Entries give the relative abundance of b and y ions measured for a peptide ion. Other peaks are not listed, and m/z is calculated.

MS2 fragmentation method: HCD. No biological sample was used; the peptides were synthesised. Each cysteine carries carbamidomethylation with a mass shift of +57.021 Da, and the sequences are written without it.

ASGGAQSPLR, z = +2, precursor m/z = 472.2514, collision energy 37
[159.076, 0.195] [b2]
[175.119, 0.376] [y1]
[216.098, 0.039] [b3]
[273.119, 0.140] [b4]
[288.203, 0.047] [y2]
[300.677, 0.024] [y5++]
[344.156, 0.051] [b5]
[385.256, 0.420] [y3]
[393.217, 0.009] [y8++]
[472.288, 1.000] [y4]
[600.346, 0.414] [y5]
[671.383, 0.206] [y6]
[728.405, 0.259] [y7]
[785.426, 0.621] [y8]
[872.458, 0.089] [y9]

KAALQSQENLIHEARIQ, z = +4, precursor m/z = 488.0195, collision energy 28
[147.076, 0.071] [y1]
[200.139, 0.065] [b2]
[256.663, 0.283] [b5++]
[260.160, 0.024] [y2]
[271.176, 0.242] [b3]
[300.179, 0.080] [b6++]
[364.208, 0.009] [b7++]
[377.204, 0.270] [y6++]
[384.261, 0.730] [b4]
[408.223, 0.006] [y10+++]
[416.262, 0.037] [y3]
[428.730, 0.014] [b8++]
[433.746, 0.167] [y7++]
[445.246, 0.076] [b12+++]
[450.909, 0.058] [y11+++]
[479.920, 0.089] [y12+++]
[487.299, 0.249] [y4]
[490.288, 0.133] [y8++]
[512.319, 0.319] [b5]
[522.606, 0.008] [y13+++]
[542.293, 0.008] [b10++]
[547.309, 0.471] [y9++]
[599.351, 0.123] [b6]
[611.831, 1.000] [y10++]
[616.341, 0.198] [y5]
[675.860, 0.276] [y11++]
[719.376, 0.693] [y12++]
[727.410, 0.037] [b7]
[753.400, 0.307] [y6]
[783.405, 0.007] [y13++]
[866.484, 0.080] [y7]
[979.568, 0.016] [y8]
[1093.611, 0.013] [y9]

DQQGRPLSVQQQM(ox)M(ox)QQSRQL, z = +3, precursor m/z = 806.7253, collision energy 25
[244.093, 0.561] [b2]
[260.160, 0.301] [y2]
[372.151, 0.182] [b3]
[416.262, 0.545] [y3]
[441.725, 0.131] [b8++]
[453.727, 0.093] [y7++]
[491.259, 0.212] [b9++]
[503.294, 1.000] [y4]
[527.244, 0.197] [y8++]
[555.289, 0.487] [b10++]
[585.274, 0.677] [b5]
[591.274, 0.279] [y9++]
[619.318, 0.429] [b11++]
[631.352, 0.478] [y5]
[655.303, 0.271] [y10++]
[683.347, 0.437] [b12++]
[719.332, 0.263] [y11++]
[756.865, 0.308] [b13++]
[759.411, 0.401] [y6]
[768.867, 0.139] [y12++]
[795.411, 0.569] [b7]
[812.383, 0.119] [y13++]
[830.383, 0.171] [b14++]
[882.443, 0.353] [b8]
[894.412, 0.231] [b15++]
[906.446, 0.400] [y7]
[917.451, 0.187] [y15++]
[958.441, 0.342] [b16++]
[981.511, 0.984] [b9]
[995.501, 0.089] [y16++]
[1024.012, 0.352] [y17++]
[1053.482, 0.421] [y8]
[1080.008, 0.510] [b18++]
[1088.042, 0.257] [y18++]
[1109.570, 0.608] [b10]
[1144.037, 0.072] [b19++]
[1181.540, 0.233] [y9]
[1237.628, 0.280] [b11]
[1309.599, 0.109] [y10]
[1365.687, 0.056] [b12]

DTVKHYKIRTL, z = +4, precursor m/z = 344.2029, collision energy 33
[132.102, 0.185] [y1]
[217.082, 0.115] [b2]
[233.150, 0.054] [y2]
[310.855, 0.056] [y7+++]
[315.719, 0.052] [y5++]
[329.187, 0.077] [b8+++]
[353.554, 0.043] [y8+++]
[381.221, 0.049] [b9+++]
[386.577, 0.235] [y9+++]
[389.251, 0.558] [y3]
[397.250, 0.179] [y6++]
[414.903, 0.034] [b10+++]
[420.259, 0.098] [y10+++]
[465.780, 1.000] [y7++]
[502.335, 0.786] [y4]
[529.827, 0.445] [y8++]
[579.361, 0.121] [y9++]
[630.430, 0.476] [y5]
[793.493, 0.492] [y6]
[930.552, 0.108] [y7]

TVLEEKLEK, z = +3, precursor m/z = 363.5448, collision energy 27
[147.113, 0.242] [y1]
[201.123, 0.267] [b2]
[259.171, 0.012] [y4++]
[276.155, 0.094] [y2]
[314.207, 0.018] [b3]
[323.692, 0.037] [y5++]
[388.213, 0.073] [y6++]
[389.239, 0.203] [y3]
[443.250, 0.012] [b4]
[444.755, 1.000] [y7++]
[494.290, 0.139] [y8++]
[517.334, 0.089] [y4]
[646.377, 0.647] [y5]
[775.420, 0.807] [y6]
[888.504, 0.094] [y7]

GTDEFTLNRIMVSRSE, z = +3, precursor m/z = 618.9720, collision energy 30
[148.060, 0.182] [y1]
[159.076, 0.134] [b2]
[235.092, 0.020] [y2]
[274.103, 0.088] [b3]
[403.146, 0.069] [b4]
[478.226, 0.087] [y4]
[489.263, 0.060] [y8++]
[517.749, 0.024] [b9++]
[546.285, 0.237] [y9++]
[550.214, 0.016] [b5]
[577.294, 0.154] [y5]
[602.827, 0.334] [y10++]
[653.351, 1.000] [y11++]
[708.334, 0.186] [y6]
[726.885, 1.000] [y12++]
[791.406, 0.439] [y13++]
[821.419, 0.058] [y7]
[848.920, 0.786] [y14++]

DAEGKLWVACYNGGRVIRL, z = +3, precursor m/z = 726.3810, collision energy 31
[132.102, 0.071] [y1]
[187.071, 0.159] [b2]
[316.114, 0.098] [b3]
[373.135, 0.060] [b4]
[501.230, 0.059] [b5]
[524.307, 0.031] [y9++]
[604.322, 0.046] [y10++]
[614.314, 0.175] [b6]
[639.840, 0.299] [y11++]
[689.375, 0.457] [y12++]
[782.414, 1.000] [y13++]
[800.394, 0.046] [b7]
[838.956, 0.771] [y14++]
[899.462, 0.039] [b8]
[903.004, 0.077] [y15++]
[931.515, 0.256] [y16++]
[996.036, 0.089] [y17++]

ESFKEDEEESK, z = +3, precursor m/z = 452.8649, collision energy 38
[147.113, 0.559] [y1]
[217.082, 0.100] [b2]
[234.145, 1.000] [y2]
[363.187, 0.284] [y3]
[492.230, 0.310] [y4]
[497.222, 0.125] [y8++]
[570.756, 0.070] [y9++]
[621.273, 0.164] [y5]
[621.288, 0.164] [b5]
[736.300, 0.157] [y6]
[736.315, 0.157] [b6]
[865.342, 0.228] [y7]

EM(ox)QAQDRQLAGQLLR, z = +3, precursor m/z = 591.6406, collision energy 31
[175.119, 0.108] [y1]
[277.085, 0.097] [b2]
[288.203, 0.039] [y2]
[401.287, 0.045] [y3]
[405.144, 0.019] [b3]
[527.828, 0.197] [y9++]
[529.346, 0.063] [y4]
[585.341, 0.367] [y10++]
[586.367, 0.485] [y5]
[649.370, 0.647] [y11++]
[657.404, 0.602] [y6]
[684.889, 0.844] [y12++]
[748.918, 1.000] [y13++]
[770.488, 0.109] [y7]
[822.436, 0.030] [y14++]
[898.547, 0.026] [y8]
[1003.426, 0.026] [b8]

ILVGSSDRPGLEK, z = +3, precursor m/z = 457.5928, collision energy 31
[147.113, 0.176] [y1]
[227.175, 0.240] [b2]
[276.155, 0.023] [y2]
[350.211, 0.019] [y6++]
[451.241, 0.039] [y8++]
[494.757, 0.085] [y9++]
[523.267, 0.516] [y10++]
[543.314, 0.048] [y5]
[572.801, 1.000] [y11++]
[629.344, 0.277] [y12++]
[699.415, 0.042] [y6]
[814.442, 0.030] [y7]
[901.474, 0.042] [y8]
[988.506, 0.049] [y9]
[1045.527, 0.199] [y10]

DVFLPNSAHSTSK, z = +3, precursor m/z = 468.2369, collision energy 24
[147.113, 0.016] [y1]
[215.103, 0.154] [b2]
[234.145, 0.007] [y2]
[362.171, 0.072] [b3]
[416.201, 0.014] [y8++]
[422.225, 0.013] [y4]
[464.728, 1.000] [y9++]
[475.255, 0.007] [b4]
[521.270, 0.203] [y10++]
[559.283, 0.018] [y5]
[594.804, 0.256] [y11++]
[630.321, 0.012] [y6]
[717.353, 0.033] [y7]
[831.396, 0.034] [y8]
[928.448, 0.197] [y9]